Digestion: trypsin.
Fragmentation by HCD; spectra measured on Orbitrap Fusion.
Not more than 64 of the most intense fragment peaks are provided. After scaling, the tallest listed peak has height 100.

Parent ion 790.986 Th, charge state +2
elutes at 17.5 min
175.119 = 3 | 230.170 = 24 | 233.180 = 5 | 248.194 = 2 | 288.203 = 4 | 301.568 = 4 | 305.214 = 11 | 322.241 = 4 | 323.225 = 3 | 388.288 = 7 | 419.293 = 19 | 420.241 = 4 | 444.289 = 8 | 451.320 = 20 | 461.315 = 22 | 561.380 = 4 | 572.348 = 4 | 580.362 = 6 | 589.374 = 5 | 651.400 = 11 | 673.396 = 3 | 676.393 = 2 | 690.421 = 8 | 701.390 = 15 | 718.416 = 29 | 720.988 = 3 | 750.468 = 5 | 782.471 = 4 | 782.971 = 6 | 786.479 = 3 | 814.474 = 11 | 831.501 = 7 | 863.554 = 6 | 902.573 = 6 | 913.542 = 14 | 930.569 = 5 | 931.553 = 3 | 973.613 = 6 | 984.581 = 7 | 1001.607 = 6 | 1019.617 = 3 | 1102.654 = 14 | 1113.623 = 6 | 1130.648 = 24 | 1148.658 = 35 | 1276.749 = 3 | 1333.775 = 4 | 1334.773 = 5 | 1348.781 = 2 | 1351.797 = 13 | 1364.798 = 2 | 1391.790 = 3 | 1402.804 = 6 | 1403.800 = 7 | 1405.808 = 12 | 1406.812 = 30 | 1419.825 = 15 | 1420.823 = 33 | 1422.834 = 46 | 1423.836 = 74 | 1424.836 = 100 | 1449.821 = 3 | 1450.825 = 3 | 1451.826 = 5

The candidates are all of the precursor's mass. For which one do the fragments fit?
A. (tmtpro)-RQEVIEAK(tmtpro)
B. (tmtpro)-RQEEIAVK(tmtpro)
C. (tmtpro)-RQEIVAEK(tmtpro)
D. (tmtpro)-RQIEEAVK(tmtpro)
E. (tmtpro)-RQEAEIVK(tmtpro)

Answer: C

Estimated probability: 0.99
What each peak is:
- intact tag, 305.214
- y(1), 451.320
- b(1), 461.315
- a(2), 561.380
- b(2)-NH3, 572.348
- y(2), 580.362
- b(2), 589.374
- y(3), 651.400
- a(3), 690.421
- b(3)-NH3, 701.390
- b(3), 718.416
- y(4), 750.468
- parent-NH3++, 782.471
- parent-NH3++ 13C, 782.971
- b(4)-NH3, 814.474
- b(4), 831.501
- y(5), 863.554
- a(5), 902.573
- b(5)-NH3, 913.542
- b(5), 930.569
- a(6), 973.613
- b(6)-NH3, 984.581
- b(6), 1001.607
- a(7), 1102.654
- b(7)-NH3, 1113.623
- b(7), 1130.648